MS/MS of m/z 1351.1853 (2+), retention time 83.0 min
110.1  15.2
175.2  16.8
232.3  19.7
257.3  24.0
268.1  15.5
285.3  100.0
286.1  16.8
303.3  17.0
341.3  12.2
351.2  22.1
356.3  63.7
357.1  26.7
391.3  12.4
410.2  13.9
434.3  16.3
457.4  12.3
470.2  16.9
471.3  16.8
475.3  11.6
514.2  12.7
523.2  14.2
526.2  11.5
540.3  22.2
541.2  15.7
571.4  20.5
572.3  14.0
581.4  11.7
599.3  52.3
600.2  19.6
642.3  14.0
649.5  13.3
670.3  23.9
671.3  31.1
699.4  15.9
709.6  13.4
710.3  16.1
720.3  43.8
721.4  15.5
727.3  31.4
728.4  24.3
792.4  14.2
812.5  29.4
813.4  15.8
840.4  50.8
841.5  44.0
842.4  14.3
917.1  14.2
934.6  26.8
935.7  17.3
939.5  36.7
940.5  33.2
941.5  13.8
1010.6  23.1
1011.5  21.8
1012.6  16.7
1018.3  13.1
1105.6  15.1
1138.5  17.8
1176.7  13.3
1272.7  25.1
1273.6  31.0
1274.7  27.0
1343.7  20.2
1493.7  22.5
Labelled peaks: {"285.3": "b2 or y3-18", "356.3": "b3", "599.3": "b5", "840.4": "b8", "720.3": "y7", "939.5": "b9", "727.3": "b7", "812.5": "a8", "934.6": "y9", "1272.7": "y13", "257.3": "a2", "670.3": "b6", "1010.6": "b10", "232.3": "y2", "600.2": "b5 M+1", "1138.5": "b11", "935.7": "y9 M+1", "303.3": "y3", "470.2": "b4", "175.2": "y1", "434.3": "y4", "710.3": "b7-17", "699.4": "a7", "268.1": "b2-17", "721.4": "y7 M+1", "110.1": "H immonium", "642.3": "a6", "581.4": "b5-18"}
Peptide call: FHANEAGIVAQAGYPAAVTIATNMAGR - 99%
PTMs: none | Monoisotopic mass: 2700.3442 Da | Error: +4.4 ppm | Share of listed intensity explained: 54% | Backbone bonds with an ion: 16 of 26 | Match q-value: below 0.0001 | Neutral mass: 2700.356 Da

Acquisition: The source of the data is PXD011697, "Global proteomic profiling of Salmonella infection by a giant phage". Derived from Salmonella phage SPN3US. Sample conditions: material: cells; medium: M9CA medium with glucose. Proteolysis: trypsin. The mass spectrometer used for acquisition was Orbitrap Fusion Lumos. Expect fragment mass errors of up to 0.5 m/z.